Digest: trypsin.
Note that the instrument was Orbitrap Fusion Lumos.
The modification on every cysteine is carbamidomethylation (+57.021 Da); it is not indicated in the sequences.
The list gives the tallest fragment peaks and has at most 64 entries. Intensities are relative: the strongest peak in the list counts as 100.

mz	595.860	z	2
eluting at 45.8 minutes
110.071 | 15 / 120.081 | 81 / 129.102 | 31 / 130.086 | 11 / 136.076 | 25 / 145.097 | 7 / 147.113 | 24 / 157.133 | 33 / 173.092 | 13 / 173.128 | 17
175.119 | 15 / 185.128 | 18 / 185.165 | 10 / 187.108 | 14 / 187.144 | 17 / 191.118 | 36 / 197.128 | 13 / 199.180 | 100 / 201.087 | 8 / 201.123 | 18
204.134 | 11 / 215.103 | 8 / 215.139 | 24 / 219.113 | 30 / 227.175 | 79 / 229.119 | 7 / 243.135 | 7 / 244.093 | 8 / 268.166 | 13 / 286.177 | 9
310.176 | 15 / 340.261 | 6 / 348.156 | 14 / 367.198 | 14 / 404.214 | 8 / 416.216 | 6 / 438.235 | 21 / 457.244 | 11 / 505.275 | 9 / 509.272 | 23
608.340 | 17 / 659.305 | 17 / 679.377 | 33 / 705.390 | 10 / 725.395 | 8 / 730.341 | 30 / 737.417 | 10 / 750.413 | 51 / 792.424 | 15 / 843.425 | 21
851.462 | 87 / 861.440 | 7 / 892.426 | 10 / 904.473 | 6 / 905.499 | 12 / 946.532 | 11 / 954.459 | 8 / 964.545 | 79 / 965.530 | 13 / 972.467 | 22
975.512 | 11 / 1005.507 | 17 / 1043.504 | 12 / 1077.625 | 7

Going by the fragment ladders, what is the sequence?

From precursor m/z 595.860 and charge 2+, the neutral mass comes to 1189.705 Da.

The y-ion series, read from the C-terminus, with a start of 19.018 (water plus a proton):
y1 147.113: +128.095 = K
y2 310.176: +163.063 = Y
y3 367.198: +57.022 = G
y4 438.235: +71.037 = A
y5 509.272: +71.037 = A
y6 608.340: +99.068 = V
y7 679.377: +71.037 = A
y8 750.413: +71.036 = A
y9 851.462: +101.049 = T
y10 964.545: +113.083 = L/I
y11 1077.625: +113.080 = L/I
The gap from the last y ion to the whole peptide (MH+) is 113.09, which corresponds to L/I

b series read N-terminus first; origin at a proton (1.007):
b2 227.175: +226.168 = a gap consistent with L/I + L/I
b3 340.261: +113.086 = L/I

With a calculated mass of 1189.707 Da, LLLTAAVAAGYK is the matched peptide. These steps cannot tell L from I.

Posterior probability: 99%
Ion assignments:
- a2, 199.180
- y9, 851.462
- y10, 964.545
- b2, 227.175
- y8, 750.413
- y7, 679.377
- y1-H2O, 129.102
- immonium Y, 136.076
- y1, 147.113
- LT internal, 215.139
- y5, 509.272
- y4, 438.235
- y6, 608.340
- LT-CO internal, 187.144
- y2, 310.176
- y3, 367.198
- LTA-H2O internal, 268.166
- TA internal, 173.092
- LT-H2O internal, 197.128
- y10-H2O, 946.532
- y1-NH3, 130.086
- LTA internal, 286.177
- TA-CO internal, 145.097
- y11, 1077.625
- b3, 340.261